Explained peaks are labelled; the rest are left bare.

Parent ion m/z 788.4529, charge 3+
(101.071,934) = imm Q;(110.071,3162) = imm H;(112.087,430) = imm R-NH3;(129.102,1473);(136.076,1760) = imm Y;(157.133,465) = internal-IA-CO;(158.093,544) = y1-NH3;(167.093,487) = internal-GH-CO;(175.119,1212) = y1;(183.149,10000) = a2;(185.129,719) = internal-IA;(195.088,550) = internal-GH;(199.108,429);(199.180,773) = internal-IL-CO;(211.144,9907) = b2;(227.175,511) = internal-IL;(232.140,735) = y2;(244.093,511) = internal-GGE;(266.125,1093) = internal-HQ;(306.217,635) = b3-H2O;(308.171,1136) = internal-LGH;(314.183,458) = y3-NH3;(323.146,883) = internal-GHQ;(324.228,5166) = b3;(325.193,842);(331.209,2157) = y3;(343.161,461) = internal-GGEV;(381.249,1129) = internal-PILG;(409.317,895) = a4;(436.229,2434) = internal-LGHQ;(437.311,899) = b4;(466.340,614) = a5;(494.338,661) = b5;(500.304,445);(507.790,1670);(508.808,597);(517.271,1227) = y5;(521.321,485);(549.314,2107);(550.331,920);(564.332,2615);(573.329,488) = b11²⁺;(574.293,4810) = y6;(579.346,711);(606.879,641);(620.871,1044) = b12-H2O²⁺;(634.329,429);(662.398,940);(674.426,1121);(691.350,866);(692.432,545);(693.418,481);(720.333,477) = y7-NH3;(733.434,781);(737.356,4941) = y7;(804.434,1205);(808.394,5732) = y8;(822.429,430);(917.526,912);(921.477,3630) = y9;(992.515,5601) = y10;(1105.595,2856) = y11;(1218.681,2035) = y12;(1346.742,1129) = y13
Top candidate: LPILGICLGHQLIALAYGGEVGR
Probability: 90%
Could also be: nothing close
Theoretical neutral mass: 2362.3195 Da
Error: +7.3 ppm
Bonds covered: 16 of 22
Source protein: GMP synthase [glutamine-hydrolyzing] subunit A (guaAA, Q58970)
Protein's organism: Methanocaldococcus jannaschii
Neutral mass: 2362.337 Da

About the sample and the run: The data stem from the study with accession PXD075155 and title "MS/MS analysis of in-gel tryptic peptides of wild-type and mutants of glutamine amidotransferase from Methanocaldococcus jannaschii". Source species: Methanocaldococcus jannaschii. The sample: material: purified recombinant glutamine amidotransferase, in-gel tryptic peptides; genotype: D110N substitution. Protease used: trypsin. The spectra were recorded on Q Exactive HF.